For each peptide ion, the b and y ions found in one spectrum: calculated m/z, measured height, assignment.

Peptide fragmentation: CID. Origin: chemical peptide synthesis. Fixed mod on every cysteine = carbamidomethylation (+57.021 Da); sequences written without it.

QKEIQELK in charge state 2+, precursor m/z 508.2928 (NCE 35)
peak 499.287 I=100 "b4";
peak 444.263 I=4 "y7^2";
peak 435.240 I=2 "b7^2";
peak 759.425 I=2 "y6";
peak 260.197 I=1 "y2"

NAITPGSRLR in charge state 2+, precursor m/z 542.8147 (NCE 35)
peak 685.410 I=100 "y6";
peak 786.458 I=58 "y7";
peak 343.209 I=47 "y6^2";
peak 299.171 I=43 "b3";
peak 450.275 I=35 "y8^2";
peak 393.733 I=33 "y7^2";
peak 400.219 I=20 "b4";
peak 910.510 I=20 "b9";
peak 186.087 I=19 "b2";
peak 485.793 I=16 "y9^2";
peak 175.119 I=11 "y1";
peak 797.426 I=9 "b8";
peak 899.542 I=9 "y8";
peak 288.203 I=7 "y2";
peak 588.358 I=6 "y5";
peak 497.272 I=4 "b5";
peak 531.336 I=4 "y4";
peak 444.304 I=3 "y3";
peak 455.759 I=3 "b9^2";
peak 294.682 I=2 "y5^2";
peak 399.217 I=2 "b8^2";
peak 641.325 I=2 "b7"

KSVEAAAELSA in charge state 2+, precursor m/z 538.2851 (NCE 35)
peak 493.761 I=100 "b10^2";
peak 899.483 I=51 "b9";
peak 450.245 I=23 "b9^2";
peak 786.399 I=23 "b8";
peak 657.357 I=15 "b7";
peak 586.320 I=13 "b6";
peak 177.087 I=12 "y2";
peak 490.251 I=9 "y5";
peak 515.282 I=9 "b5";
peak 419.214 I=7 "y4";
peak 290.171 I=6 "y3";
peak 444.245 I=5 "b4";
peak 561.288 I=5 "y6";
peak 632.325 I=4 "y7";
peak 761.368 I=4 "y8";
peak 947.468 I=4 "y10";
peak 393.703 I=2 "b8^2";
peak 986.515 I=2 "b10";
peak 315.203 I=1 "b3";
peak 860.436 I=1 "y9"

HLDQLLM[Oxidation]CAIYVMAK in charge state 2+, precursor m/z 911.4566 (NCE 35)
peak 867.439 I=100 "b7";
peak 1211.591 I=88 "b10";
peak 687.831 I=80 "b11^2";
peak 1571.763 I=80 "y13";
peak 1102.509 I=64 "y9";
peak 1215.593 I=64 "y10";
peak 1473.723 I=64 "b12";
peak 611.322 I=60 "y5";
peak 838.404 I=60 "b14^2";
peak 720.404 I=52 "b6";
peak 1098.507 I=48 "b9";
peak 607.320 I=44 "b5";
peak 955.474 I=44 "y8";
peak 802.885 I=36 "b13^2";
peak 1374.654 I=36 "b11";
peak 724.406 I=32 "y6";
peak 737.365 I=32 "b12^2";
peak 448.259 I=28 "y4";
peak 1456.736 I=28 "y12";
peak 1675.800 I=28 "b14";
peak 606.299 I=24 "b10^2";
peak 795.443 I=24 "y7";
peak 1328.677 I=24 "y11";
peak 1604.763 I=24 "b13";
peak 349.190 I=20 "y3";
peak 608.300 I=16 "y10^2";
peak 1027.470 I=16 "b8";
peak 366.177 I=12 "b3";
peak 494.236 I=12 "b4";
peak 549.757 I=12 "b9^2";
peak 664.842 I=12 "y11^2";
peak 728.872 I=12 "y12^2";
peak 842.927 I=12 "y14^2";
peak 434.223 I=8 "b7^2";
peak 786.385 I=8 "y13^2";
peak 478.241 I=4 "y8^2"

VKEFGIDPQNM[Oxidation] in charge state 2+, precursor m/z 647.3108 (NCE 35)
peak 620.234 I=100 "y5";
peak 674.387 I=90 "b6";
peak 789.414 I=65 "b7";
peak 505.208 I=62 "y4";
peak 790.340 I=33 "y7";
peak 1014.525 I=14 "b9";
peak 1128.568 I=12 "b10";
peak 564.788 I=11 "b10^2";
peak 280.096 I=8 "y2";
peak 937.408 I=8 "y8";
peak 1066.451 I=8 "y9";
peak 504.282 I=7 "b4";
peak 357.213 I=4 "b3";
peak 561.303 I=4 "b5";
peak 733.319 I=4 "y6";
peak 281.155 I=3 "b5^2";
peak 408.155 I=3 "y3";
peak 597.777 I=3 "y10^2";
peak 228.171 I=2 "b2";
peak 886.467 I=1 "b8"

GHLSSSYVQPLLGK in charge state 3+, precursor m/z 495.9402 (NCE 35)
peak 527.355 I=100 "y5";
peak 416.203 I=99 "b8^2";
peak 480.233 I=98 "b9^2";
peak 655.414 I=73 "y6";
peak 732.331 I=41 "b7";
peak 377.745 I=31 "y7^2";
peak 641.843 I=24 "b12^2";
peak 754.482 I=15 "y7";
peak 264.181 I=14 "y5^2";
peak 831.400 I=14 "b8";
peak 328.211 I=12 "y6^2";
peak 366.669 I=10 "b7^2";
peak 204.134 I=9 "y2";
peak 459.276 I=8 "y8^2";
peak 959.458 I=7 "b9";
peak 569.268 I=6 "b6";
peak 585.301 I=5 "b11^2";
peak 317.218 I=4 "y3";
peak 430.302 I=3 "y4";
peak 670.354 I=3 "b13^2";
peak 482.236 I=2 "b5";
peak 528.759 I=2 "b10^2";
peak 589.824 I=2 "y11^2";
peak 714.896 I=2 "y13^2";
peak 646.366 I=1 "y12^2"